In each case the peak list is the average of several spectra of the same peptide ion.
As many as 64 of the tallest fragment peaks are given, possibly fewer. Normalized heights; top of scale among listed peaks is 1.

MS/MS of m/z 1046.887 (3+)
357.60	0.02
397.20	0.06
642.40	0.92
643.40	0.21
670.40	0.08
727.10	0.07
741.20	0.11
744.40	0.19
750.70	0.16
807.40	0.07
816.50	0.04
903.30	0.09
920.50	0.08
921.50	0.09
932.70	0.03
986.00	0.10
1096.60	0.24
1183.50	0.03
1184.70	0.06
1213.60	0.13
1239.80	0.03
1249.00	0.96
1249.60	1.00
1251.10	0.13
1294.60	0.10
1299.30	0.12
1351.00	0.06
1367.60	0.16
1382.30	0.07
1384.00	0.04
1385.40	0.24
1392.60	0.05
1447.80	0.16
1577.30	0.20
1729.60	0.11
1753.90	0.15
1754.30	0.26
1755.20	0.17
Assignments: y6 = 642.40; y7 = 741.20; y10 = 1096.60; y11 = 1183.50; y13 = 1385.40; y25++ = 1351.00; b8 = 807.40; b9 = 920.50; b16 = 1753.90; b17++ = 921.50; b23++ = 1249.60; y13-H2O = 1367.60; y6 13C = 643.40
Ranked matches:
1. NIPIQAIGLSLYEELVSDSPEEVPGLEVK | very likely
Molecular formula: C141H228N32O48
Backbone bonds with an ion: 9 of 28
From protein: Hypoxanthine-guanine phosphoribosyltransferase (hpt1, O13917)
Position in protein: 58-86
Protein's organism: Schizosaccharomyces pombe

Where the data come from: The analysed material came from Schizosaccharomyces pombe. The data were collected using CID fragmentation. The fragment scans are low resolution (about ±0.5 m/z).